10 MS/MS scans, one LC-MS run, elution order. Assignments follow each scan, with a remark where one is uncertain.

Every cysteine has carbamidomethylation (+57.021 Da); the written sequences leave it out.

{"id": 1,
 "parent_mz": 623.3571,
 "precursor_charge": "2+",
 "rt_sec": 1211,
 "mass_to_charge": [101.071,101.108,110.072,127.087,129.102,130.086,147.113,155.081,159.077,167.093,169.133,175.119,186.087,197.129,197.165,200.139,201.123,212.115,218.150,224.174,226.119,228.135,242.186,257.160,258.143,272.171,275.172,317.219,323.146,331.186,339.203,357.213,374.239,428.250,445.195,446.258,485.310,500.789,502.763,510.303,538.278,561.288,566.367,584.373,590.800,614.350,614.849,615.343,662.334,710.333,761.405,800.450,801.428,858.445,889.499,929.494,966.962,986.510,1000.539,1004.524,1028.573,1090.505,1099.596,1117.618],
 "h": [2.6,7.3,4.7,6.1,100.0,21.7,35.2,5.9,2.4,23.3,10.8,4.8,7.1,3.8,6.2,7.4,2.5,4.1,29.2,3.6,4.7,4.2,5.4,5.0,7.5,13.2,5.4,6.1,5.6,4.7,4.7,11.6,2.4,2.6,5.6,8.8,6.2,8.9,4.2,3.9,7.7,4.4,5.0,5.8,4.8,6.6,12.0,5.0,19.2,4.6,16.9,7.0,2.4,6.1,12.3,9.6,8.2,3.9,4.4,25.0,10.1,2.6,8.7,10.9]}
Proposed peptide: no reliable match

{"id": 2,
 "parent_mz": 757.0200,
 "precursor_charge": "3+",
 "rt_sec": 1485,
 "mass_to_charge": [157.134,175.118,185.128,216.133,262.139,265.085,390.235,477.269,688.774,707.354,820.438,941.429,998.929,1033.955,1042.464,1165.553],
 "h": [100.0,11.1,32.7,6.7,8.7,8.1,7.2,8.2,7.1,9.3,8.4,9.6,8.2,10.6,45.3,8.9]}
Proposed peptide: AISDTNEDEKTEDITESKDK via the M+1 peak
Match probability: 90%
Mods: none
Calculated monoisotopic mass: 2267.0289 Da
Residues whose order the peaks leave open: A1-I2, S3-D4, T5-K10, T11-D13, T15-E16, D19-K20
Peaks accounted for: 157.134 is a2; 185.128 is b2; 216.133 is internal SK; 262.139 is y2; 390.235 is y3; 477.269 is y4; 707.354 is y6; 820.438 is y7; 941.429 is y16++; 1033.955 is y18-NH3++; 1042.464 is y18++; 1165.553 is y10

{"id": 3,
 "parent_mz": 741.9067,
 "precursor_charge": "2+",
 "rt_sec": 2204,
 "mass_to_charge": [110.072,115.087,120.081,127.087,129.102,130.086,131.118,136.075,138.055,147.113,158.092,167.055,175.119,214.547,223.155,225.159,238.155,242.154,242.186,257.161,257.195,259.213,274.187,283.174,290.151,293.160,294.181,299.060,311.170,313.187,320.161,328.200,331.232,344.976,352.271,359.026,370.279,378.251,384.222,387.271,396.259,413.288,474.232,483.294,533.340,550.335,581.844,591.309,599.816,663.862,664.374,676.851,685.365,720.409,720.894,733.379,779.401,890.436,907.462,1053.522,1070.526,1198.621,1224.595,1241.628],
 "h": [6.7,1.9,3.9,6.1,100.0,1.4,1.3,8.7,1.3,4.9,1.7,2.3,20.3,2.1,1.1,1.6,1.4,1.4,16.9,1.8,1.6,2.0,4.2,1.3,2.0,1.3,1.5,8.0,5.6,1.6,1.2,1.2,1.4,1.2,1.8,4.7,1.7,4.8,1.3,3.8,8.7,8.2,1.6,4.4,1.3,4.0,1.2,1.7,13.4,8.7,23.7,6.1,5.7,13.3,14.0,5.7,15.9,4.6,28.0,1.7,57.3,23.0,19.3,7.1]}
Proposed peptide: LKK(+43.01)YQDNYIVR
Match probability: 85%
Close rivals: something unlisted, probability 15%
Mods: carbamylation on K3
Calculated monoisotopic mass: 1481.7991 Da
Precursor mass error: -0.1 ppm
Residues whose order the peaks leave open: none
Peaks accounted for: 136.075 is imm Y; 158.092 is y1-NH3; 175.119 is y1; 225.159 is b2-NH3; 242.186 is b2; 257.161 is y2-NH3; 274.187 is y2; 387.271 is y3; 396.259 is b3-NH3; 413.288 is b3; 550.335 is y4; 664.374 is y5; 676.851 is y10-NH3++; 685.365 is y10++; 779.401 is y6; 890.436 is y7-NH3; 907.462 is y7; 1070.526 is y8; 1224.595 is y9-NH3; 1241.628 is y9

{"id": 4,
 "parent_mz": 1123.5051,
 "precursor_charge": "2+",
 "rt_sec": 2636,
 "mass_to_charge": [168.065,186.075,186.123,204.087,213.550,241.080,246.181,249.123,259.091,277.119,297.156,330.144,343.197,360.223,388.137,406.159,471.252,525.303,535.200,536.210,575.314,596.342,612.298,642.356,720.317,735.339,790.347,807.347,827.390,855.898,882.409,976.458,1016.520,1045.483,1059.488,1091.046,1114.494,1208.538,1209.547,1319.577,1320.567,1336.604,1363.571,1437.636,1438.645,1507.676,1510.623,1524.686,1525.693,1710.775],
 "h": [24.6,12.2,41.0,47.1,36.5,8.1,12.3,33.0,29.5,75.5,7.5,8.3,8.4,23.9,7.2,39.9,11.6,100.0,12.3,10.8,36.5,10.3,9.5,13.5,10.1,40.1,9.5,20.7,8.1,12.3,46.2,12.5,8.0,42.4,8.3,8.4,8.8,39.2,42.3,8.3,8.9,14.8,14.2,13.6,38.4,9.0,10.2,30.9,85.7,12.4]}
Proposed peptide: FEEEGKSTQYYFCSQNVK via the M+2 peak
Match probability: 95%
Mods: only the fixed ones
Calculated monoisotopic mass: 2242.9841 Da
Residues whose order the peaks leave open: F1-E2, G5-K6, S14-Q15, V17-K18
Peaks accounted for: 186.123 is internal GK; 241.080 is internal EE-H2O; 246.181 is y2; 249.123 is a2; 259.091 is internal EE; 277.119 is b2; 343.197 is y3-NH3; 360.223 is y3; 388.137 is internal EEE; 406.159 is b3; 471.252 is y4-NH3; 535.200 is b4; 575.314 is y5; 720.317 is b6; 735.339 is y6; 807.347 is b7; 882.409 is y7; 1045.483 is y8; 1208.538 is y9; 1209.547 is y9 iso1; 1319.577 is y10-NH3; 1336.604 is y10; 1437.636 is y11; 1438.645 is y11 iso1; 1507.676 is y12-NH3; 1524.686 is y12; 1525.693 is y12 iso1

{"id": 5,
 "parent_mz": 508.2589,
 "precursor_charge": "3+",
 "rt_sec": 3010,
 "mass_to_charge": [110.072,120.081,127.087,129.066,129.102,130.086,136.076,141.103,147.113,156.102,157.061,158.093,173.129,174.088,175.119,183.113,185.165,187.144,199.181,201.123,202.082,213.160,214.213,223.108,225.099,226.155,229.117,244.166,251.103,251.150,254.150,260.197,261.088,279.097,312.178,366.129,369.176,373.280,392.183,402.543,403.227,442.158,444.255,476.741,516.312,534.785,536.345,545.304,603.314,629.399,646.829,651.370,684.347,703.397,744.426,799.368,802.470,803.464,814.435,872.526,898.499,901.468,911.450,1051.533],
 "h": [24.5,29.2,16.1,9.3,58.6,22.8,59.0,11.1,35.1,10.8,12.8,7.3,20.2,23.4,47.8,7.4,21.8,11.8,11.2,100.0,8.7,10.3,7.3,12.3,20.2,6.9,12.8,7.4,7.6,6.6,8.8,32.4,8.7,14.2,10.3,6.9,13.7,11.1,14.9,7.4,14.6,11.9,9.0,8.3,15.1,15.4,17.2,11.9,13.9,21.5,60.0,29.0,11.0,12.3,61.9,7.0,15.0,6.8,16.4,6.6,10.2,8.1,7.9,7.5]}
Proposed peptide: DISHIRDFSQFR via the M+2 peak
Match probability: 99%
Mods: none
Calculated monoisotopic mass: 1519.7532 Da
Residues whose order the peaks leave open: D1-I2, I5-R6, F8-F11
Peaks accounted for: 110.072 is imm H; 120.081 is imm F; 158.093 is y1-NH3; 175.119 is y1; 201.123 is a2; 229.117 is b2; 402.543 is y9+++; 534.785 is y8++; 603.314 is y9++; 646.829 is y10++; 684.347 is y5; 799.368 is y6; 1051.533 is y8-NH3

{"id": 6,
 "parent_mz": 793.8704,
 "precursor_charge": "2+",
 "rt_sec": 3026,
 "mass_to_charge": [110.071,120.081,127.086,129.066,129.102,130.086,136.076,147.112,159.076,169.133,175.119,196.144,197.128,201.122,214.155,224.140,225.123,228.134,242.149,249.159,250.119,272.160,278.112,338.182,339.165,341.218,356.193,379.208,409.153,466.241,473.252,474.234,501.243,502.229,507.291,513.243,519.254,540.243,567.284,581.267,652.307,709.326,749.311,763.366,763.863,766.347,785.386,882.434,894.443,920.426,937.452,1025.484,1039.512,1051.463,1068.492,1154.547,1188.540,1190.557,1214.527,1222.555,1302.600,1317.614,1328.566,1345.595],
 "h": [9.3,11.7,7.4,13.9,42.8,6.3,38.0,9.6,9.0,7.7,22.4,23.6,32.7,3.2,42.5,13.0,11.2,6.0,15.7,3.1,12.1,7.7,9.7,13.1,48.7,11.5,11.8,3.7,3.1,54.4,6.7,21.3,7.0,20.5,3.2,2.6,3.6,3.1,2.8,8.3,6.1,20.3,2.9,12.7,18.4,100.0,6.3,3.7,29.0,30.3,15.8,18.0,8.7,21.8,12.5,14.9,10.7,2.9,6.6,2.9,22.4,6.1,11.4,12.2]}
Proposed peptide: QINYMK(+43.01)GGADSGFR
Match probability: 90%
Mods: carbamylation on K6
Calculated monoisotopic mass: 1585.7307 Da
Precursor mass error: -2.8 ppm
Residues whose order the peaks leave open: Q1-I2, G12-F13
Peaks accounted for: 120.081 is imm F; 129.066 is internal GA; 136.076 is imm Y; 175.119 is y1; 214.155 is a2; 224.140 is b2-H2O; 225.123 is b2-NH3; 228.134 is internal IN; 242.149 is b2; 250.119 is internal NY-CO; 278.112 is internal NY; 338.182 is b3-H2O; 339.165 is b3-NH3; 356.193 is b3; 379.208 is y3; 409.153 is internal NYM; 466.241 is y4; 501.243 is b4-H2O; 502.229 is b4-NH3; 519.254 is b4; 581.267 is y5; 652.307 is y6; 709.326 is y7; 766.347 is y8; 920.426 is y9-NH3; 937.452 is y9; 1051.463 is y10-NH3; 1068.492 is y10; 1214.527 is y11-NH3; 1328.566 is y12-NH3; 1345.595 is y12

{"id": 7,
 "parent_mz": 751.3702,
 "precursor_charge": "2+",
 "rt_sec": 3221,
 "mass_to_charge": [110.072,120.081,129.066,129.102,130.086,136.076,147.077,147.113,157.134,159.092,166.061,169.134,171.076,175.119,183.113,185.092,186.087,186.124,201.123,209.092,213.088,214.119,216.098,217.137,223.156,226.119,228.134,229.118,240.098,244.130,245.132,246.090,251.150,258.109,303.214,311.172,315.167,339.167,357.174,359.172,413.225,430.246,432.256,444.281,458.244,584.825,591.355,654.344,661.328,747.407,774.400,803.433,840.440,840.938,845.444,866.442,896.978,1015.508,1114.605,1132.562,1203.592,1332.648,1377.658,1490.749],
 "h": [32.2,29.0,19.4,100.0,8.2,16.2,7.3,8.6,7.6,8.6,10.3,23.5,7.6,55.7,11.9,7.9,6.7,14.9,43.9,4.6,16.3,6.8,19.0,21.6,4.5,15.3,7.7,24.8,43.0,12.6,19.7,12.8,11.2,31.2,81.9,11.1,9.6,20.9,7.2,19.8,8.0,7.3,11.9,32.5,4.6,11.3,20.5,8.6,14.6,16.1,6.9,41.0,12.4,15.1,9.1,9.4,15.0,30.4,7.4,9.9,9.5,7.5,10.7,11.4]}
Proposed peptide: EQVEPDPDFPTVK via the M+1 peak
Match probability: 99%
Mods: none
Calculated monoisotopic mass: 1499.7144 Da
Residues whose order the peaks leave open: E1-Q2, P5-D6, P7-D8, P10-V12
Peaks accounted for: 120.081 is imm F; 129.102 is y1-H2O; 130.086 is y1-NH3; 147.113 is y1; 240.098 is b2-H2O; 258.109 is b2; 339.167 is b3-H2O; 357.174 is b3; 444.281 is y4; 591.355 is y5; 803.433 is y7; 1015.508 is y9

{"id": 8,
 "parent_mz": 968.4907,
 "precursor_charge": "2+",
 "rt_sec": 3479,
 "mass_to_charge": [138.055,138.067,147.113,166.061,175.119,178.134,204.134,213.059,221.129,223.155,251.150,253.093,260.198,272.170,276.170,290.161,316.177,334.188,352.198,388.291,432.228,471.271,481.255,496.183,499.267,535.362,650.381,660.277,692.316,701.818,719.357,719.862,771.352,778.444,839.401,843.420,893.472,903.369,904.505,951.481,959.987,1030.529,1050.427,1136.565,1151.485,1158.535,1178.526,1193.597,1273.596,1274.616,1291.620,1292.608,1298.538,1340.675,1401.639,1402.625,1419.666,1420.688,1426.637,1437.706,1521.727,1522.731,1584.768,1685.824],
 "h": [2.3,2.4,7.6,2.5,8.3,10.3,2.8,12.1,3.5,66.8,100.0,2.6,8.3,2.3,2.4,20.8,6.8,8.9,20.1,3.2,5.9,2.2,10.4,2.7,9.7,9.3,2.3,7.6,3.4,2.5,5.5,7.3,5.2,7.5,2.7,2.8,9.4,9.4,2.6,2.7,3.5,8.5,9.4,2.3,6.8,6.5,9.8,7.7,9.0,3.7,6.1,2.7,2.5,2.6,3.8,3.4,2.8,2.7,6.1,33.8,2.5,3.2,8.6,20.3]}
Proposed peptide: HLTFPFYHDQDFKIK
Match probability: 75%
Close rivals: something unlisted, probability 25%
Peaks accounted for: 147.113 is y1; 223.155 is a2; 251.150 is b2; 253.093 is internal HD; 260.198 is y2; 276.170 is internal FK; 334.188 is b3-H2O; 352.198 is b3; 388.291 is y3; 471.271 is a4; 481.255 is b4-H2O; 499.267 is b4; 535.362 is y4; 650.381 is y5; 660.277 is internal PFYHD; 692.316 is b11-H2O++; 719.357 is y11++; 719.862 is y11++ iso1; 778.444 is y6; 843.420 is y13++; 893.472 is y7; 959.987 is p-NH3++; 1030.529 is y8; 1158.535 is b9; 1193.597 is y9; 1340.675 is y10; 1401.639 is b11; 1420.688 is y11-NH3; 1437.706 is y11; 1584.768 is y12; 1685.824 is y13

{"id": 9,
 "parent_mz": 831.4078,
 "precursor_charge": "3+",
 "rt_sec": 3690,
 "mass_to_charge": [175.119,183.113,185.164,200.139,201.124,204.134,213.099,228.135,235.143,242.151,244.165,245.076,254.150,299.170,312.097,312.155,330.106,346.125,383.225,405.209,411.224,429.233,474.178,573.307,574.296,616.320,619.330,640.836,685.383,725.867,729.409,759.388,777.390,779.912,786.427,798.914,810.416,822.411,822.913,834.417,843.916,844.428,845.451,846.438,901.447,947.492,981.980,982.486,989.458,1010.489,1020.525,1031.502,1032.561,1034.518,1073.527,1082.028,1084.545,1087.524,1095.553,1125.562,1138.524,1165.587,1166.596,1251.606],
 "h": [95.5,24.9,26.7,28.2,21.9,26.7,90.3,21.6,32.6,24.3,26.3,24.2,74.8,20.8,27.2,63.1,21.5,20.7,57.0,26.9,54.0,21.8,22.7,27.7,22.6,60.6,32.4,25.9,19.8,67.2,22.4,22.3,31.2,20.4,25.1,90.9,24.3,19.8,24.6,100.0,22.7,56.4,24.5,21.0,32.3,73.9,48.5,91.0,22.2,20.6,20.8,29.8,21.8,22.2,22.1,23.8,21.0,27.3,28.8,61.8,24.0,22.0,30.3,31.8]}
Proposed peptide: HIEHVIQYYSYSAN(+0.98)GLPCALR
Match probability: 70%
Close rivals: something unlisted, probability 30%
Peaks accounted for: 175.119 is y1; 429.233 is b7++; 616.320 is b5; 729.409 is b6; 786.427 is y7; 901.447 is y8; 1020.525 is b8; 1165.587 is b9-H2O; 1166.596 is b9-H2O iso1

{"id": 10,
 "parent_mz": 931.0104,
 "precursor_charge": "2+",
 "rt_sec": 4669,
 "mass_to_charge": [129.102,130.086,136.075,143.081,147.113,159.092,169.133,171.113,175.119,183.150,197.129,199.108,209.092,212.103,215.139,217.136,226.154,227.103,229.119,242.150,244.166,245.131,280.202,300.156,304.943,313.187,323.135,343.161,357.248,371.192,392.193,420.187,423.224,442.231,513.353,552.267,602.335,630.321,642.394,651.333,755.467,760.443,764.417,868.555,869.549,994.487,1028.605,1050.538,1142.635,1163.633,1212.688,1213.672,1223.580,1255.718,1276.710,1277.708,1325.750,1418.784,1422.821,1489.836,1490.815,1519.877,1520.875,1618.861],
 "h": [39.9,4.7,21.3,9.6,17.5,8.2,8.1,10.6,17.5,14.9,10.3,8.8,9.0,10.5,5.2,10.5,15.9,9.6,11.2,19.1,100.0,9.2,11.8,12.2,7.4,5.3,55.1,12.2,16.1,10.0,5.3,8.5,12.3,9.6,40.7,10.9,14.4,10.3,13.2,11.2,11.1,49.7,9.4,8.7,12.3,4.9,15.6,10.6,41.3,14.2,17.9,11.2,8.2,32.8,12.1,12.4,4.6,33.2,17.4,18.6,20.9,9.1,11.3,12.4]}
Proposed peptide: AAVEAYLNCLLEPIRK via the M+1 peak
Match probability: 99%
Mods: only the fixed ones
Calculated monoisotopic mass: 1858.9975 Da
Residues whose order the peaks leave open: N8-C9, P13-R15
Peaks accounted for: 129.102 is y1-H2O; 130.086 is y1-NH3; 136.075 is imm Y; 143.081 is b2; 147.113 is y1; 242.150 is b3; 300.156 is internal AVE; 371.192 is b4; 442.231 is b5; 513.353 is y4; 642.394 is y5; 868.555 is y7; 1142.635 is y9; 1255.718 is y10; 1418.784 is y11; 1618.861 is y13

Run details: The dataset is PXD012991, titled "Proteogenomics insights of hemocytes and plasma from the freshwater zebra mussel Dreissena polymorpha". Species of origin: Dreissena polymorpha. Proteins run briefly into SDS-PAGE, excised as a single band, trypsin digested; peptides analysed by LC-MS/MS on a Q Exactive HF. The proteins had been digested by trypsin.